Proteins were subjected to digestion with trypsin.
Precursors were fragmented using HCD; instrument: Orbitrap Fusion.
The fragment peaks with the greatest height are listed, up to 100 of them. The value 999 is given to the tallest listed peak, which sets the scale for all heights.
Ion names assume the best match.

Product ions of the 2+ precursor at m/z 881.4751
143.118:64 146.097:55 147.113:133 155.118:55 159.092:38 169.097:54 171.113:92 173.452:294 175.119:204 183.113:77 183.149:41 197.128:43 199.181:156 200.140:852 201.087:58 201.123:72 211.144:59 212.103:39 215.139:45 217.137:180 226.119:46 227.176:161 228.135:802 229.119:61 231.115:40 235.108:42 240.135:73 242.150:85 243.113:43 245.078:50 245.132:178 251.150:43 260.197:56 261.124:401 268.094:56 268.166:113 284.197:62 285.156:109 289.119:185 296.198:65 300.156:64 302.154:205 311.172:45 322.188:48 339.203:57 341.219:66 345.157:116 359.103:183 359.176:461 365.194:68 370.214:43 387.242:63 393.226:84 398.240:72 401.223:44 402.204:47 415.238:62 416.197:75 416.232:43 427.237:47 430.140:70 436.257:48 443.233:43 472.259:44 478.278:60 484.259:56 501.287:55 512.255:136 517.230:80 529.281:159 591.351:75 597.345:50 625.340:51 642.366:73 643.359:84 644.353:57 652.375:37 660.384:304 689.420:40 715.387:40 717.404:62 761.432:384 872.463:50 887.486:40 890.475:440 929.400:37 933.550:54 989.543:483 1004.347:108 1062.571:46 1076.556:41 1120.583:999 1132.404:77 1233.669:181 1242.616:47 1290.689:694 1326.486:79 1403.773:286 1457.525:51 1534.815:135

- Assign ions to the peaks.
  y(1) (175.12), y(2) (322.19), y(3) (393.23), y(6) (660.38), y(7) (761.43), y(8) (890.48), y(9) (989.54), y(10) (1120.58), y(11) (1233.67), y(12) (1290.69), y(13) (1403.77), y(14) (1534.82), b(2) (228.14), b(3) (359.18), b(4) (472.26), b(5) (529.28), b(6) (642.37), y(6)-NH3 (643.36), b(5)-NH3 (512.26), b(6)-NH3 (625.34), a(2) (200.14), a(5) (501.29), internal-LG-CO (143.12), internal-PA (169.10), internal-LG (171.11), internal-VE-CO (201.12), internal-IM-CO (217.14), internal-VE (229.12), internal-MV (231.12), internal-AVA (242.15), internal-IM (245.13), internal-PAV (268.17), internal-LGI (284.20), internal-MLG (302.15), internal-PAVA (339.20), internal-GIMV (401.22), internal-IMLG (415.24)

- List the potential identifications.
  NIMLGIMVETPAVAFR, 0.99

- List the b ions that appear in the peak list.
  b2, b3, b4, b5 and b6.